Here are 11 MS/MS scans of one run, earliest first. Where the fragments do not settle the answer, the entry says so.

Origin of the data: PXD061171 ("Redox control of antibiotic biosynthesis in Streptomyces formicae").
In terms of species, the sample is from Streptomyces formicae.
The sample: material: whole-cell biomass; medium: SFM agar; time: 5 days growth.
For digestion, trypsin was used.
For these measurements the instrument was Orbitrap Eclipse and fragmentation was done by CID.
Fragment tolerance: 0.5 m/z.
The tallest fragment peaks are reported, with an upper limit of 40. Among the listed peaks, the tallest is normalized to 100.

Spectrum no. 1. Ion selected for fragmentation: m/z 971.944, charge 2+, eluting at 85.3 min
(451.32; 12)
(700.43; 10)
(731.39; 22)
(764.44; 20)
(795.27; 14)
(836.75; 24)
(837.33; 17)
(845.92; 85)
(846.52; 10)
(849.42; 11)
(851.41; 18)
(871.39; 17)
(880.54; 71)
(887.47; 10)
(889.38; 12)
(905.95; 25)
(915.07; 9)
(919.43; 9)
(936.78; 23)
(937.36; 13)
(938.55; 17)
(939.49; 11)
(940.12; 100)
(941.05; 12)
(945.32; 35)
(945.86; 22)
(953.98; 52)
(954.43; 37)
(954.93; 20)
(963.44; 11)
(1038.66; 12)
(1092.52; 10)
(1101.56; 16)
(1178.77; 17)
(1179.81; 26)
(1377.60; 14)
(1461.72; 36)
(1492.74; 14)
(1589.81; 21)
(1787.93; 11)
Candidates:
1. (tmtpro)-VDFANSYDNMQTSF, probability 90%
Formula: C79[13C]7H124N18[15N]2O29S
From protein: Maltose/maltodextrin ABC transporter, substrate binding periplasmic protein MalE (KY5_2223, A0A291Q685)
What each peak is: y9 1092.52 | b5 851.41 | b6 938.55 | b7 1101.56 | b10 1461.72 | b11 1589.81 | b6 13C 939.49

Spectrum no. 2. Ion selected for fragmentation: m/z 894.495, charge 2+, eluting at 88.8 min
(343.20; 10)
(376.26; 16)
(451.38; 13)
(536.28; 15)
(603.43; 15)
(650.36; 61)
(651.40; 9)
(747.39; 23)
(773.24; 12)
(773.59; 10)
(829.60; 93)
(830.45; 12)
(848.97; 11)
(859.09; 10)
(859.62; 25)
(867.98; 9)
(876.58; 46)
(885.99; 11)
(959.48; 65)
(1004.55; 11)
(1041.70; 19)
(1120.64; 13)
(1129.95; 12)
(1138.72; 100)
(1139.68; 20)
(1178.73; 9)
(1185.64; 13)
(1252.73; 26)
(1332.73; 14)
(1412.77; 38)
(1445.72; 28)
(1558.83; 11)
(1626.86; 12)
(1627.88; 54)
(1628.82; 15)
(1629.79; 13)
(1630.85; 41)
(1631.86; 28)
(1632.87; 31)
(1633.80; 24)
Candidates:
1. (tmtpro)-AC(cam)NPPDLLFLPAR, probability 99%
Formula: C75[13C]7H131N19[15N]2O21S
From protein: D-inositol 3-phosphate glycosyltransferase (KY5_0165c, A0A291Q0Y9)
What each peak is: y3 343.20 | y5 603.43 | y7 829.60 | y9 1041.70 | y10 1138.72 | y11 1252.73 | y12 1412.77 | b1 376.26 | b2 536.28 | b3 650.36 | b4 747.39 | b6 959.48 | b8 1185.64 | b9 1332.73 | b10 1445.72 | y10-H2O 1120.64 | b3 13C 651.40 | y7 13C 830.45 | y10 13C 1139.68

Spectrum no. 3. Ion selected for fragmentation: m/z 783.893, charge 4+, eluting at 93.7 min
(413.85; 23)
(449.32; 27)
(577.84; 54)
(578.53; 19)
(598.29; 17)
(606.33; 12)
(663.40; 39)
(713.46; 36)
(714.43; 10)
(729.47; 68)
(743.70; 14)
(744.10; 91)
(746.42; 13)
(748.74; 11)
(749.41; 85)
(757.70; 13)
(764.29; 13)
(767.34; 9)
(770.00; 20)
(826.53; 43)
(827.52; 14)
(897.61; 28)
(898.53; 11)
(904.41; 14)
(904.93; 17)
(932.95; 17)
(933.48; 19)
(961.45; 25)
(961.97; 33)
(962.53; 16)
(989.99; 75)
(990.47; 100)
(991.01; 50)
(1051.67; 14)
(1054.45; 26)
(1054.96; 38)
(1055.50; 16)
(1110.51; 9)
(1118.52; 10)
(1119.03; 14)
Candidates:
1. (tmtpro)-GFGFIAQEGGGPDVFVHYSAINAN(deam)GFR, probability 70%
2. (tmtpro)-GFGFIAQEGGGPDVFVHYSAIN(deam)ANGFR, probability 10%
What each peak is, assuming the first: y13 2+ 748.74 | y16 2+ 904.93 | y18 2+ 961.45 | y19 2+ 990.47 | y20 2+ 1054.96 | y21 2+ 1118.52 | y21 3+ 746.42 | b4 713.46 | b5 826.53 | b6 897.61 | y17 2+ or b16-H2O 2+ 932.95 | b4 13C 714.43 | b5 13C 827.52 | b6 13C 898.53

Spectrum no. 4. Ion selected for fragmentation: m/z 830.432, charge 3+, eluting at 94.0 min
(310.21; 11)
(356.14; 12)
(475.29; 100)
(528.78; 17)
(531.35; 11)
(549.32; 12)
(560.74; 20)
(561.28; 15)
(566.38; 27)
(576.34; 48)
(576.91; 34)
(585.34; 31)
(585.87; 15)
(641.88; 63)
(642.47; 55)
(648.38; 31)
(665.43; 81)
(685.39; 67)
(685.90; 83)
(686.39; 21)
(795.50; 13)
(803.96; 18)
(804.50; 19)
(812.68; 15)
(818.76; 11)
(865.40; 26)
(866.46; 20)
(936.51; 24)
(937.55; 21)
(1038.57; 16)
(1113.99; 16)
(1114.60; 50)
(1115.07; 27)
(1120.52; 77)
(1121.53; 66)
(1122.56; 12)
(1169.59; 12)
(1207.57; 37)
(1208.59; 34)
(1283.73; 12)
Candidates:
1. (tmtpro)-ATTLYDSLLSPSAPHPPSSPF, probability 90%
Formula: C108[13C]7H174N24[15N]2O35
From protein: Preprotein translocase subunit SecA (KY5_3018, A0A291Q940)
What each peak is: y8 865.40 | y9 936.51 | y11 1120.52 | y11 2+ 560.74 | y12 1207.57 | y16 2+ 818.76 | b7 2+ 528.78 | b8 1169.59 | b10 2+ 685.39 | b19 2+ 1113.99 | b7-H2O 1038.57 | b13-H2O 2+ 803.96 | y11 13C 1121.53 | y12 13C 1208.59

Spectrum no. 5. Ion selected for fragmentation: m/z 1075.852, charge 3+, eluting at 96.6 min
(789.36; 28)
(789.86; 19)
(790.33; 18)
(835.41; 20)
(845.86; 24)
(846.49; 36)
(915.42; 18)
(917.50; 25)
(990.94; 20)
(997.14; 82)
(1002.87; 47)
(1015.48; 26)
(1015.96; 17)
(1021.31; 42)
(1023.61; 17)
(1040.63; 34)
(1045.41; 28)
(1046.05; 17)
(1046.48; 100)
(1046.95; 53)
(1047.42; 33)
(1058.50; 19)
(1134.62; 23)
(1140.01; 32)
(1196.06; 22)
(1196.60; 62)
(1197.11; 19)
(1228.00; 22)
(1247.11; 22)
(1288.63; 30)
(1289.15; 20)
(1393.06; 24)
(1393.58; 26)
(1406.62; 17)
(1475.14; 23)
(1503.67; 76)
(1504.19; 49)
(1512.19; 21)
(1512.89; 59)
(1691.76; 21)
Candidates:
1. (tmtpro)-QYGTYSEC(cam)INGLSSGAVDALTTDDSILA, probability 60%
What each peak is: y8 835.41 | y11 1134.62 | b5 917.50 | b9 1406.62 | b16 2+ 997.14 | b17 2+ 1046.48 | b19 2+ 1140.01 | b20 2+ 1196.06 | b26 2+ 1512.19 | b10-NH3 or b26-H2O 2+ 1503.67

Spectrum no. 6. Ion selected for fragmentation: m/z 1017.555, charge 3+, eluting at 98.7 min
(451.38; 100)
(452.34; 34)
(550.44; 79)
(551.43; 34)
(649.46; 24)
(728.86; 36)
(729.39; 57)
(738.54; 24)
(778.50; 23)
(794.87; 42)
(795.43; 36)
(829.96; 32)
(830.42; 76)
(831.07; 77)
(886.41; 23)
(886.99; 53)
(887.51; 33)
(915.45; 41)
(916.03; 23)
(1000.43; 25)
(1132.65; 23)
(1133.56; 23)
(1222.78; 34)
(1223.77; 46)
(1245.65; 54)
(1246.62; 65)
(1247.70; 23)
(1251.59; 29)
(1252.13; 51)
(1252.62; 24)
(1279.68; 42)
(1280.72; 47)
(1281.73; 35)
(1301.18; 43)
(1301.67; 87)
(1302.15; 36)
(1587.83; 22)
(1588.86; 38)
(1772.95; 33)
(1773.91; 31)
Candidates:
1. (tmtpro)-ADANEANAAIGTAIALGSLDEEVVK(tmtpro), probability 90%
Formula: C119[13C]14H222N30[15N]4O46
From protein: Corrinoid adenosyltransferase (KY5_5498c, A0A291QG72)
What each peak is: y1 451.38 | y2 550.44 | y3 649.46 | y4 778.50 | y8 1222.78 | y9 1279.68 | y23 2+ 1280.72 | b9 1132.65 | b10 1245.65 | b14 1587.83 | b14 2+ 794.87 | b15 2+ 830.42 | b16 2+ 886.41 | b17 2+ 915.45 | b23 2+ 1251.59 | b13-H2O 2+ 728.86 | y1 13C 452.34 | y2 13C 551.43

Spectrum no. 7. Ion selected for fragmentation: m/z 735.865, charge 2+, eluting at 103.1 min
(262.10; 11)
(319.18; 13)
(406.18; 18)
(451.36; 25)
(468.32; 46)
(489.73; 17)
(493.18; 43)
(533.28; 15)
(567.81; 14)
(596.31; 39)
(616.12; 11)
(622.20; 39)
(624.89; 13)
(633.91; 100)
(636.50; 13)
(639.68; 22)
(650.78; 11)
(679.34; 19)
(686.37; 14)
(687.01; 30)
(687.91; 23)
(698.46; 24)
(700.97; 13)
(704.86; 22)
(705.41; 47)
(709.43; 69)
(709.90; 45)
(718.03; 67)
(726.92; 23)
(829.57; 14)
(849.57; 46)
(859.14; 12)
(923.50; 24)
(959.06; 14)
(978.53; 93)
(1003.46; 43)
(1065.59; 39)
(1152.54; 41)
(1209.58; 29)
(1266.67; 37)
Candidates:
1. (tmtpro)-YGPNLESSGGW, probability 99%
Formula: C60[13C]7H96N14[15N]2O21
From protein: Flagellar hook-length control protein FliK (KY5_7610, A0A291QM47)
What each peak is: y2 262.10 | y3 319.18 | y4 406.18 | y5 493.18 | y6 622.20 | y10 1003.46 | b1 468.32 | b6 978.53 | b7 1065.59 | b8 1152.54 | b9 1209.58 | b10 1266.67 | b5 or y8 849.57 | precursor-H2O 2+ 726.92

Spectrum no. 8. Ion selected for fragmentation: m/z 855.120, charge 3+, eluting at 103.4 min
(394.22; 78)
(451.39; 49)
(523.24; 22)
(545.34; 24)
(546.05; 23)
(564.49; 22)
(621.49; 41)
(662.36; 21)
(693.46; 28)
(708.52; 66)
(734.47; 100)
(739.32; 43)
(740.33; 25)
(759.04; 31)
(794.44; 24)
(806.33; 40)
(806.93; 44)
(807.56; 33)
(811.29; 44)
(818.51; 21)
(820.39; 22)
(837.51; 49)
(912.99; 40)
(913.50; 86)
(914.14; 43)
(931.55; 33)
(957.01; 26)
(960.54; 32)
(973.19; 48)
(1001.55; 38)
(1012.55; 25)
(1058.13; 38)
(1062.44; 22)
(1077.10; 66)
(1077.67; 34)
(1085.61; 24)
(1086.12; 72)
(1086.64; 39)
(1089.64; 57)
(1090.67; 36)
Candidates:
1. (tmtpro)-TAAVGNIGTPIVDVVLSEEPYD, probability 90%
Formula: C108[13C]7H184N24[15N]2O39
From protein: UDP-N-acetylmuramoylalanine--D-glutamate ligase (murD, A0A291Q6L4)
What each peak is: y3 394.22 | y4 523.24 | y6 739.32 | b6 818.51 | b7 931.55 | b9 1089.64 | b9 2+ 545.34 | b14 2+ 806.93 | b16 2+ 912.99 | b17 2+ 957.01 | b19 2+ 1085.61 | b18-H2O 2+ or b18-NH3 2+ 1012.55 | y6 13C 740.33 | b9 13C 1090.67

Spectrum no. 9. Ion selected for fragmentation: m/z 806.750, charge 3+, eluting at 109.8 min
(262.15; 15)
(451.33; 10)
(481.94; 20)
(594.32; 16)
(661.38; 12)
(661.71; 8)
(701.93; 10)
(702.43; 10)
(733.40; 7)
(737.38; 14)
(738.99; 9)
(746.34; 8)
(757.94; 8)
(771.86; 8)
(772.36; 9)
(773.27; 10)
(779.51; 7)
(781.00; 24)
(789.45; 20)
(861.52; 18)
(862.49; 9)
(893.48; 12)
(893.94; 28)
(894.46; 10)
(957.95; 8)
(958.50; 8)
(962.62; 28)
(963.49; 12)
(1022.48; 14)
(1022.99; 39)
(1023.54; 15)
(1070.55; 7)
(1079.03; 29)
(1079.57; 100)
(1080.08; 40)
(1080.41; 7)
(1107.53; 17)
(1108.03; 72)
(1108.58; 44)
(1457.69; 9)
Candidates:
1. (tmtpro)-STTPGITPEDVAAQIEELGW, probability 90%
Formula: C101[13C]7H169N23[15N]2O37
From protein: non-specific serine/threonine protein kinase (KY5_2389c, A0A291Q7F2)
What each peak is: y2 262.15 | y6 746.34 | y14 2+ 779.51 | b3 594.32 | b6 861.52 | b7 962.62 | b7 2+ 481.94 | b11 2+ 701.93 | b12 2+ 737.38 | b13 2+ 773.27 | b15 2+ 893.94 | b16 2+ 958.50 | b17 2+ 1022.99 | b18 2+ 1079.03 | b19 2+ 1108.03 | b6 13C 862.49 | b7 13C 963.49

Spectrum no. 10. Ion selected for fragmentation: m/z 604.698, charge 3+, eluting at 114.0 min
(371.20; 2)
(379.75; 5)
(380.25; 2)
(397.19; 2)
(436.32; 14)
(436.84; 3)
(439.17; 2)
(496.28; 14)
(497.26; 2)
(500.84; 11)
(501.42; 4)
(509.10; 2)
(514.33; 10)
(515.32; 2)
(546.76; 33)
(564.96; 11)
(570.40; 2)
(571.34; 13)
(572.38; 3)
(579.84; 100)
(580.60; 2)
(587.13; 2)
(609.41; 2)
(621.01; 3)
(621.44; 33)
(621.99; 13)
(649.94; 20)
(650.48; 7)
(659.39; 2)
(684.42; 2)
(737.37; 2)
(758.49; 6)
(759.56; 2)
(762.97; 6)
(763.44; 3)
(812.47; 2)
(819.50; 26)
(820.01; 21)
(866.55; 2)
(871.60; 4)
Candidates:
1. (tmtpro)-AVLAVIEQIGPELVG, probability 90%
Formula: C77[13C]7H143N17[15N]2O24
From protein: Enolase (eno, A0ABY3WSE9)
What each peak is: y5 514.33 | y6 571.34 | b4 659.39 | b5 758.49 | b6 871.60 | b6 2+ 436.32 | b7 2+ 500.84 | b8 2+ 564.96 | b9 2+ 621.44 | b10 2+ 649.94 | b12 2+ 762.97 | b13 2+ 819.50 | y5-H2O 496.28 | y5-H2O 13C 497.26 | y5 13C 515.32 | y6 13C 572.38 | b5 13C 759.56

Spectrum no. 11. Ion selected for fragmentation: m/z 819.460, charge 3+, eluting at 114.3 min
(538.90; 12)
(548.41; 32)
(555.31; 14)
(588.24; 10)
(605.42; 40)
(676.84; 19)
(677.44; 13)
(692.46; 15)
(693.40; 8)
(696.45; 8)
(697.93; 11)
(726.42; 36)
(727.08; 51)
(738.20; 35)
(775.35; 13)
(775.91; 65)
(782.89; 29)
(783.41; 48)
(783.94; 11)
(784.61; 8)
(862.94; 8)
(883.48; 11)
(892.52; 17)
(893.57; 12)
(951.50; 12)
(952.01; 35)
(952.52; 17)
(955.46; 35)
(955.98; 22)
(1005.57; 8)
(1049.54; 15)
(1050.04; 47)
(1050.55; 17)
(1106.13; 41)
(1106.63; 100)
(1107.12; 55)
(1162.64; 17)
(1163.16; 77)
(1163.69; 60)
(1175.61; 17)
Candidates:
1. (tmtpro)-TVVYDVLEEVIAEHPVLLN, probability 90%
Formula: C107[13C]7H183N23[15N]2O34
From protein: DNA-directed RNA polymerase subunit beta' (rpoC, A0ABY3WDV2)
What each peak is: y5 555.31 | y6 692.46 | y8 892.52 | y9 1005.57 | y13 2+ 738.20 | b9 2+ 676.84 | b10 2+ 726.42 | b11 2+ 783.41 | b13 2+ 883.48 | b14 2+ 952.01 | b16 2+ 1050.04 | b17 2+ 1106.13 | b18 2+ 1162.64 | y6 13C 693.40 | y8 13C 893.57